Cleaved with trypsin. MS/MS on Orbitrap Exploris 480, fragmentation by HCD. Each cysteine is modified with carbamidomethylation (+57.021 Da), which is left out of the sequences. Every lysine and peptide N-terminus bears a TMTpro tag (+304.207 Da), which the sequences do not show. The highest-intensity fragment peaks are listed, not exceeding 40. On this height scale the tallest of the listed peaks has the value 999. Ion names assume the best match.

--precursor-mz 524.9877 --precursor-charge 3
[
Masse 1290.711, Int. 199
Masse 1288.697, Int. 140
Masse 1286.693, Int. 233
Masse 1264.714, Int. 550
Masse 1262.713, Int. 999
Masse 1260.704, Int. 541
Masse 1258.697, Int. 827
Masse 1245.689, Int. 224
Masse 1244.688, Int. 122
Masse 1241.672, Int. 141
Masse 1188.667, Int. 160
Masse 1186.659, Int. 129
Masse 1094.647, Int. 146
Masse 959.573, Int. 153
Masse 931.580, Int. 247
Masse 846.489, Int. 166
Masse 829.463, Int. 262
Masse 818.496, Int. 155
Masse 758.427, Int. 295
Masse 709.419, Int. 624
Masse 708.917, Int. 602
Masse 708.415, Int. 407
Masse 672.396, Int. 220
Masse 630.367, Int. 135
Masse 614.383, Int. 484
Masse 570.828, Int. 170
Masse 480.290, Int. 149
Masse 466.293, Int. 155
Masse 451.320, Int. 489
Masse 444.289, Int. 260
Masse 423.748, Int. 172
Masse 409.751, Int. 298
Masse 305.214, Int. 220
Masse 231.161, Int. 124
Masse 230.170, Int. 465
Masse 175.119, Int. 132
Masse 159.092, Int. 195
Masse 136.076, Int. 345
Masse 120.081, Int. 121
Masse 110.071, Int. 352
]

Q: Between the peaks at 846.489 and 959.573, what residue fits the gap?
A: Observed 113.084, residue mass 113.084, matched to leucine or isoleucine (L/I).

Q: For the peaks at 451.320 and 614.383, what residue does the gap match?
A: The gap amounts to 163.063; the matching residue is tyrosine (Y) at residue mass 163.063.

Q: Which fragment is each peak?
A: 451.320: y1 +K; 614.383: y2 +Y; 231.161: b1^2+ +R; 846.489: b4 +WQA; 423.748: b4^2+; 959.573: b5 +I; 480.290: b5^2+; 630.367: b2-17; 758.427: b3-17; 829.463: b4-17; 818.496: a4; 931.580: a5; 136.076: imm. Y; 159.092: imm. W; 305.214: intact tag

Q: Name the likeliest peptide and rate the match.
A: RWQAIYK - 99%

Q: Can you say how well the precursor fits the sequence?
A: That is an error of -1.3 ppm, since the calculated m/z is 524.9884.

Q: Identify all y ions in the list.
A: y1 and y2.

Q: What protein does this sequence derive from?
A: Calpain small subunit 1 (CAPNS1, P04632), residues 173 to 179.